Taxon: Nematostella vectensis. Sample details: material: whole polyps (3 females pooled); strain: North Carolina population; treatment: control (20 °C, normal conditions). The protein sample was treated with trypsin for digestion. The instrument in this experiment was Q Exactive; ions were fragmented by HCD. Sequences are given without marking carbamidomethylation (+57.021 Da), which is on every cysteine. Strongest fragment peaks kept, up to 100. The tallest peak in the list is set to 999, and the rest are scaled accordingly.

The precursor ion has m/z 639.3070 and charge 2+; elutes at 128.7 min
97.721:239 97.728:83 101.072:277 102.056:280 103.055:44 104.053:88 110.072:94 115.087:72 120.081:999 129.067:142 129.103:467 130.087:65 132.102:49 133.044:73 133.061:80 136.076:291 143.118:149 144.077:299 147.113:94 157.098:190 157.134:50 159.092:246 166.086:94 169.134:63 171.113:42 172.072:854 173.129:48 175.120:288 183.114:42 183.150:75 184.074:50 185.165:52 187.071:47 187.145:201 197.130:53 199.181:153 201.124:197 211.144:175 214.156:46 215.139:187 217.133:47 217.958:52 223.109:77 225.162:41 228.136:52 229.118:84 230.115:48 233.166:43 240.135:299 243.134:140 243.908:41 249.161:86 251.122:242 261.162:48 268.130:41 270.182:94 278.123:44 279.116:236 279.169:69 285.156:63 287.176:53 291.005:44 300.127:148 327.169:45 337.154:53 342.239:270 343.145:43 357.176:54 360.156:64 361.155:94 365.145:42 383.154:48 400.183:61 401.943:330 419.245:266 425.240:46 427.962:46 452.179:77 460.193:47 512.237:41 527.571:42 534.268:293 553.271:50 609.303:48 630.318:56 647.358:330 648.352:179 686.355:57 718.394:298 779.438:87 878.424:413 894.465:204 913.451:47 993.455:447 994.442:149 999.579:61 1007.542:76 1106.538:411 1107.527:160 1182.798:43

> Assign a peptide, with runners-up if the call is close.
* (+43.01)-QLDCALDLMR - 90%

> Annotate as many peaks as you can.
* 175.12 = y1
* 419.25 = y3
* 534.27 = y4
* 647.36 = y5
* 718.39 = y6
* 878.42 = y7
* 993.46 = y8
* 1106.54 = y9
* 172.07 = b1
* 285.16 = b2
* 400.18 = b3
* 268.13 = b2-NH3
* 383.15 = b3-NH3
* 144.08 = a1
* 101.07 = Q immonium
* 104.05 = M immonium
* 133.04 = C(cam) immonium

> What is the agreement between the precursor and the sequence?
Theory gives m/z 639.3025; the error is then +7.1 ppm.

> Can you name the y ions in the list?
y1, y3, y4, y5, y6, y7, y8 and y9.

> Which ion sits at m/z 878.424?
m/z 878.424, ion y7, the last 7 residues (CALDLMR), charge 1+.

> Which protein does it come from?
F-actin-capping protein subunit beta (capZ beta, I2G9C9), residues 5 to 14; number of other genes with the same peptide: 2.